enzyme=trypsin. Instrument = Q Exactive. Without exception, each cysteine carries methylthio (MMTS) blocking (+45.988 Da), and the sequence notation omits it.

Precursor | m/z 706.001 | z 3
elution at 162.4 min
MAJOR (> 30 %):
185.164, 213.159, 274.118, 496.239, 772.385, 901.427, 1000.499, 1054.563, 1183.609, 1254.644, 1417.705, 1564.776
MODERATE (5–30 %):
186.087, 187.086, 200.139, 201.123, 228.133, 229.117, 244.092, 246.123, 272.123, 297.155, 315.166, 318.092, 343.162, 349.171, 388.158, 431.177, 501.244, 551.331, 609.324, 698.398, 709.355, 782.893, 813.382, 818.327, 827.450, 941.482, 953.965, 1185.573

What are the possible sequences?
SWNISDDLGQVEYIFSDK
P(correct): 99%

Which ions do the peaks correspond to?
y3: 349.171
y4: 496.239
y5: 609.324
y6: 772.385
y7: 901.427
y8: 1000.499
y10: 1185.573
b2: 274.118
b3: 388.158
b4: 501.244
b7: 818.327
a2: 246.123
int(NIS-H2O): 297.155
int(NIS): 315.166
int(SDD): 318.092
int(ISDD): 431.177

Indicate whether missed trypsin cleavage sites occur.
None.

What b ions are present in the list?
b2, b3, b4 and b7.

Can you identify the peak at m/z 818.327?
m/z 818.327 is labelled b7, which refers to the first 7 residues (SWNISDD), charge 1+.